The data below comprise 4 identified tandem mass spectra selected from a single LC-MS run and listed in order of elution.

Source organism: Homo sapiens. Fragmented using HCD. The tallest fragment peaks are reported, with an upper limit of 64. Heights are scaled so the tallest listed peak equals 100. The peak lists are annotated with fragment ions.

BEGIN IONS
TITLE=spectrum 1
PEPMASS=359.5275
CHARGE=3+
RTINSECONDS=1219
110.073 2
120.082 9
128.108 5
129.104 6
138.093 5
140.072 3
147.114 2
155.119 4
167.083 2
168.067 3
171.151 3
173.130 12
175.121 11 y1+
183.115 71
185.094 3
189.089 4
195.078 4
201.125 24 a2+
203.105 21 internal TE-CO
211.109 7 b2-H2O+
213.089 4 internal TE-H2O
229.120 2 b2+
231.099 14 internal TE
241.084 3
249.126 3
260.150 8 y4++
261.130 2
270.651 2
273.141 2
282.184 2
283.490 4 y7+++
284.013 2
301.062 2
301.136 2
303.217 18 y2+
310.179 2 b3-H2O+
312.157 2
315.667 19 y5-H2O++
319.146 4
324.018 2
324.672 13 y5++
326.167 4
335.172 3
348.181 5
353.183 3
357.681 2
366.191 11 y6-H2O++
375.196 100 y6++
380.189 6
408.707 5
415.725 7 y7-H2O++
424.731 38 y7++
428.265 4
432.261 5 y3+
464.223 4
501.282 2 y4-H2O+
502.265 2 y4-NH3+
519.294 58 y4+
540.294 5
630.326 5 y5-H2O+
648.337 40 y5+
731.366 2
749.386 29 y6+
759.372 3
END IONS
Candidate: EVVTESEKR - almost certain
Formula: C44H77N13O18; Precursor mass error: +9.0 ppm; Bond coverage: 7 of 8

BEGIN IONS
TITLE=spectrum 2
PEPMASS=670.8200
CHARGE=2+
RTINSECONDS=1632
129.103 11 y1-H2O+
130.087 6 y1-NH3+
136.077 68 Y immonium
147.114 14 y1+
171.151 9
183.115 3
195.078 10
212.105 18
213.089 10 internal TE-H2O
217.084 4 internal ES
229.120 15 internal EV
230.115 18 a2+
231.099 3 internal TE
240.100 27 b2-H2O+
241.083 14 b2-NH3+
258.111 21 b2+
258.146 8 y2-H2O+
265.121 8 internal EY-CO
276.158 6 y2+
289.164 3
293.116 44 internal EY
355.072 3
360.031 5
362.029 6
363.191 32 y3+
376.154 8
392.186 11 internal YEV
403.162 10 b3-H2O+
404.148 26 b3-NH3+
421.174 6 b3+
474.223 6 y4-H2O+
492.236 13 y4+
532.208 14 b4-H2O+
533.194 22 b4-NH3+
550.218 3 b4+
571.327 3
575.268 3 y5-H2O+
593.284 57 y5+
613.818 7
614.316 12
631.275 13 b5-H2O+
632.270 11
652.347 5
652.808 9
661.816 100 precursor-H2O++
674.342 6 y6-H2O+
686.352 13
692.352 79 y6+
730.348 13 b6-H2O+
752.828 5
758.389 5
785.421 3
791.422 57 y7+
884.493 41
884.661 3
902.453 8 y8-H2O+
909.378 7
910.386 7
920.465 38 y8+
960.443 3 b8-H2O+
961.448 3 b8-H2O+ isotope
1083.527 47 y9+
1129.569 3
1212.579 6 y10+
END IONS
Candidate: QEYEVVTESEK - almost certain
Formula: C57H89N13O24; Precursor mass error: +8.3 ppm; Bond coverage: 10 of 10

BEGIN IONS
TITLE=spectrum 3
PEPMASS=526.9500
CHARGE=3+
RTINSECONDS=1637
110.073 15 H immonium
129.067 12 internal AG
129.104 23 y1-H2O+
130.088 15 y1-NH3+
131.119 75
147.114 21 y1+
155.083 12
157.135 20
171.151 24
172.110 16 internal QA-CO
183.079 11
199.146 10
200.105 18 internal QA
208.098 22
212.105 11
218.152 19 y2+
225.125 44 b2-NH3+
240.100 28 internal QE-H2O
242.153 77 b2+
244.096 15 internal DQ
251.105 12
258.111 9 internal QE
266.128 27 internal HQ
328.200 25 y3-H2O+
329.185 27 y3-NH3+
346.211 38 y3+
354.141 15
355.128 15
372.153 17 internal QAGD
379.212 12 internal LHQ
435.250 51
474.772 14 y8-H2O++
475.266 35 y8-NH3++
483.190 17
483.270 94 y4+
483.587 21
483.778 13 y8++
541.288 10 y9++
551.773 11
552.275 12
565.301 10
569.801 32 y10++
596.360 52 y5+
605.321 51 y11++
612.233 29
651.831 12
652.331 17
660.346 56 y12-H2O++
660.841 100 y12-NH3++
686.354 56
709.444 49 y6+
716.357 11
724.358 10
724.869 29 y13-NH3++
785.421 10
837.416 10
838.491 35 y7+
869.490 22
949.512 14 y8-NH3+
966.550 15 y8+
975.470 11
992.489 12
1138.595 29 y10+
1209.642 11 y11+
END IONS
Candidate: LQQAGDQELLHQAK - almost certain
Formula: C67H111N21O23; Precursor mass error: +7.6 ppm; Bond coverage: 12 of 13

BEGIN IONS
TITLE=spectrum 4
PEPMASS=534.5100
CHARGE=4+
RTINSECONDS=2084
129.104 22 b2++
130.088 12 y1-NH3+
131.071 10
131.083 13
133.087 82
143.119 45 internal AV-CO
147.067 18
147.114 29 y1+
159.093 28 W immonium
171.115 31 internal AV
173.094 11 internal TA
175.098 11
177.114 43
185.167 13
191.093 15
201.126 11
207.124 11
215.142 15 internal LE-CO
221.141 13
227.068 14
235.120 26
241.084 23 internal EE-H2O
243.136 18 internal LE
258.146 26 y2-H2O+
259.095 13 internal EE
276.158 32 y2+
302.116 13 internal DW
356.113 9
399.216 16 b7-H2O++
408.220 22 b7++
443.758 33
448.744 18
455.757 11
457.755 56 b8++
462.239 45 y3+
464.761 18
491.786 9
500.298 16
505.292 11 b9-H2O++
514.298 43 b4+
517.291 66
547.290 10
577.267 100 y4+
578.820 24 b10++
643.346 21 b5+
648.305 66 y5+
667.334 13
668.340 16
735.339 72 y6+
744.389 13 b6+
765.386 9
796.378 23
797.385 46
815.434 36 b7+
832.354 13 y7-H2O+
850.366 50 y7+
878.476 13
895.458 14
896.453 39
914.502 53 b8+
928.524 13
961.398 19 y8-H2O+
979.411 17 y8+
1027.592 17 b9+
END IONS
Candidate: KKQEETAVLEEDSADWEK - almost certain
Formula: C91H143N23O36; Precursor mass error: +2.0 ppm; Bond coverage: 15 of 17